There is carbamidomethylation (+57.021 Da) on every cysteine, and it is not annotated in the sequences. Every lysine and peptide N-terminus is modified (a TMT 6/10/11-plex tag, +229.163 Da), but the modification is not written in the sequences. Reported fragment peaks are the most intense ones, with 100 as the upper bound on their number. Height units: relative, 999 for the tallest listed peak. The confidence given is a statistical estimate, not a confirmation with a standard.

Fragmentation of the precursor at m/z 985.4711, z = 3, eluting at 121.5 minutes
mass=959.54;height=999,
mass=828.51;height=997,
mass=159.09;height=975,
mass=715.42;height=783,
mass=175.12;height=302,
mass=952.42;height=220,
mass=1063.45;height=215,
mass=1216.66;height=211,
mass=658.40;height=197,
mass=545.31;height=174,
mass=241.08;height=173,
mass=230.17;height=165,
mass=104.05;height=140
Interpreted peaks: 175.12 = y1; 952.42 = y9; 545.31 = b3; 658.40 = b4; 715.42 = b5; 828.51 = b6; 959.54 = b7; 1216.66 = b9; 1063.45 = y10-NH3; 104.05 = M immonium; 159.09 = W immonium; 230.17 = cleaved tag
Call: DSILGLMWAAEEESLQTASGACTER
Reliability: 45%
Runners-up: DSILGLMWAAEEESIQTASGACTER 45%
Neutral mass: 2953.391 Da

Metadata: The sample analysed here came from Danio rerio. Experimental condition: material: liver; time: 21 days exposure. Protease: trypsin. Run on Q Exactive.